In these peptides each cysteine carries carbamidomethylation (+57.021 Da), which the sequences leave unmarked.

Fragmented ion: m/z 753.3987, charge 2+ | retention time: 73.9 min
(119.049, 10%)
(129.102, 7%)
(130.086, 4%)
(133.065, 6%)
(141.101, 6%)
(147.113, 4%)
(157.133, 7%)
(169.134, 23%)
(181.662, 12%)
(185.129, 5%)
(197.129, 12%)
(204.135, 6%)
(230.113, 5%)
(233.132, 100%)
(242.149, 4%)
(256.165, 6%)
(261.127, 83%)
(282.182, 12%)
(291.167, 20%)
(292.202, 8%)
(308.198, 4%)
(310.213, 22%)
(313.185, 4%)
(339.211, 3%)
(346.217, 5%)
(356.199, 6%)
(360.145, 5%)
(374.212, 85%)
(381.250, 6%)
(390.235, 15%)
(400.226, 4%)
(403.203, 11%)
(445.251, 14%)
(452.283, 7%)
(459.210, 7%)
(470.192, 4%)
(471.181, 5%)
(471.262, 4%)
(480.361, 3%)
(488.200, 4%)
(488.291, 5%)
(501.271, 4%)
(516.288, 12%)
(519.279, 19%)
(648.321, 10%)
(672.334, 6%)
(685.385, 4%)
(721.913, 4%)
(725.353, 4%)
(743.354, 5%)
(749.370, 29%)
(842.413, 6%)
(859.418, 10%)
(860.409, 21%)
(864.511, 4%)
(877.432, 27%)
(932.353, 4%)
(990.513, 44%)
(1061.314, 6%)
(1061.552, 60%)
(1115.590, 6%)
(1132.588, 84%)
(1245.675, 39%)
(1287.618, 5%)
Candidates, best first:
#1 M[Oxidation]LLAAIQTEEVSGK, 0.99
Monoisotopic mass: 1504.7807 Da
Bond coverage: 12 of 13
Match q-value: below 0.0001
Protein's organism: Mycobacterium tuberculosis
Precursor neutral mass: 1504.783 Da
Order not shown by the fragments: M1-L2
Fragment annotation: 147.113: y(1)+ +K, 204.135: y(2)+ +G, 291.167: y(3)+ +S, 390.235: y(4)+ +V, 519.279: y(5)+ +E, 648.321: y(6)+ +E, 749.370: y(7)+ +T, 877.432: y(8)+ +Q, 990.513: y(9)+ +I, 1061.552: y(10)+ +A, 1132.588: y(11)+ +A, 1245.675: y(12)+ +L, 261.127: b(2)+ +M[Oxidation]L, 374.212: b(3)+ +L, 445.251: b(4)+ +A, 516.288: b(5)+ +A, 129.102: y(1)-H2O+, 130.086: y(1)-NH3+, 501.271: y(5)-H2O+, 859.418: y(8)-H2O+, 860.409: y(8)-NH3+, 197.129: b(2)-CH4SO+, 310.213: b(3)-CH4SO+, 356.199: b(3)-H2O+, 381.250: b(4)-CH4SO+, 233.132: a(2)+, 346.217: a(3)+, 488.291: a(5)+, 157.133: int. LA-CO, 185.129: int. LA, 230.113: int. QT, 242.149: int. IQ, 256.165: int. LAA, 459.210: int. TEEV, 488.200: int. QTEE

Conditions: The biological material was derived from Mycobacterium tuberculosis H37Rv. Digestion was done with trypsin. Acquisition was done on Orbitrap Eclipse.